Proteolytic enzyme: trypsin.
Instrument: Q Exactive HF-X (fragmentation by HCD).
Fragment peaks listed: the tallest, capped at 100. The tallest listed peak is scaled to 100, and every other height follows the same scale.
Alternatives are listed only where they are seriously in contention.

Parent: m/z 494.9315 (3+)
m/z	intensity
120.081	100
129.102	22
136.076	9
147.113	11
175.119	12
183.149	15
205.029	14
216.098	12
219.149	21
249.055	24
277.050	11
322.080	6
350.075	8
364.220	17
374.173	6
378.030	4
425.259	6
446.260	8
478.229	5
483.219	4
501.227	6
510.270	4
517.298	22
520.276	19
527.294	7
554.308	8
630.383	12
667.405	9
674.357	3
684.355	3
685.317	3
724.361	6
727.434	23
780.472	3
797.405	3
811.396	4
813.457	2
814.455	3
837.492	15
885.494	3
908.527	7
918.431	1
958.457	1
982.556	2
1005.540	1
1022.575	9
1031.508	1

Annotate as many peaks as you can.
129.102 -> y1-H2O, 147.113 -> y1, 364.220 -> y7^2+, 446.260 -> y4, 483.219 -> b5-H2O, 501.227 -> b5, 517.298 -> y5, 630.383 -> y6, 685.317 -> b7, 727.434 -> y7, 982.556 -> y10

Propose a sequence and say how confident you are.
LGNSEPSAPLAGLEK (almost certain, 99%)
Likely interfering peptide: KNVGQFSGFPFEK [z=3] - 520.276 -> y4, 527.294 -> b5, 674.357 -> b6, 724.361 -> y6, 811.396 -> y7